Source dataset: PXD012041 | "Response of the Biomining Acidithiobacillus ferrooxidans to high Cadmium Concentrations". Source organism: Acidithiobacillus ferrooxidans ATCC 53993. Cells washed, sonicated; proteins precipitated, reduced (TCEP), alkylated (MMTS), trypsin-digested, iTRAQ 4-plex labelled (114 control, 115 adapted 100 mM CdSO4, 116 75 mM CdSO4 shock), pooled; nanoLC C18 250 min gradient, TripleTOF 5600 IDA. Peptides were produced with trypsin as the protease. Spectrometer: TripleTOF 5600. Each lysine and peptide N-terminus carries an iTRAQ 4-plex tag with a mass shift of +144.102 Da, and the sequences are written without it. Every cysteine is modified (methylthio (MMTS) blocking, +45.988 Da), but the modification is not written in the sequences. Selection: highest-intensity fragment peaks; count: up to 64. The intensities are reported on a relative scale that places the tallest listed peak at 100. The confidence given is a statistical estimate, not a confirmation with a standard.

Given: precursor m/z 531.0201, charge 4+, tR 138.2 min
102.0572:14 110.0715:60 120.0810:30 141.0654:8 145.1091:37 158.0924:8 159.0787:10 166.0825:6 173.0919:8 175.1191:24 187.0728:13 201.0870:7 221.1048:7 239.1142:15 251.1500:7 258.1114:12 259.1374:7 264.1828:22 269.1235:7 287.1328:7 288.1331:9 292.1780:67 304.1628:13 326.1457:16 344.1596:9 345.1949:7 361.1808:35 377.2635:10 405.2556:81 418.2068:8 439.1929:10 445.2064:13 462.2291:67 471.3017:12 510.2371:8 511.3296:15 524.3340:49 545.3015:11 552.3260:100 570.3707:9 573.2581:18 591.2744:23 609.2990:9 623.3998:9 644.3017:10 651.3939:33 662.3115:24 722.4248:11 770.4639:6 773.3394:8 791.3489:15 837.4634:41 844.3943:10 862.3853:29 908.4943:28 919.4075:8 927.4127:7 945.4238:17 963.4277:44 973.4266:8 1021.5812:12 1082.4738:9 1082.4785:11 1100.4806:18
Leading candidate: FLFVADAIHTAEAETGER
Posterior probability: 0.99
Other candidates: none
PTMs: only the fixed ones
Theoretical neutral mass: 2120.0660 Da
Error: -6.9 ppm
Neutral mass: 2120.051 Da
Order taken from the database: none
Peak labels:
175.1191  y(1)
304.1628  y(2)
361.1808  y(3)
462.2291  y(4)
591.2744  y(5)
662.3115  y(6)
791.3489  y(7)
862.3853  y(8)
963.4277  y(9)
1100.4806  y(10)
292.1780  b(1)
405.2556  b(2)
552.3260  b(3)
651.3939  b(4)
722.4248  b(5)
837.4634  b(6)
908.4943  b(7)
1021.5812  b(8)
158.0924  y(1)-17
287.1328  y(2)-17
344.1596  y(3)-17
445.2064  y(4)-17
573.2581  y(5)-18
644.3017  y(6)-18
773.3394  y(7)-18
844.3943  y(8)-18
945.4238  y(9)-18
1082.4785  y(10)-18
264.1828  a(1)
377.2635  a(2)
524.3340  a(3)
623.3998  a(4)
173.0919  internal TA
201.0870  internal AE
239.1142  internal HT
251.1500  internal IH
439.1929  internal HTAE
110.0715  Imm-H
120.0810  Imm-F
145.1091  tag ion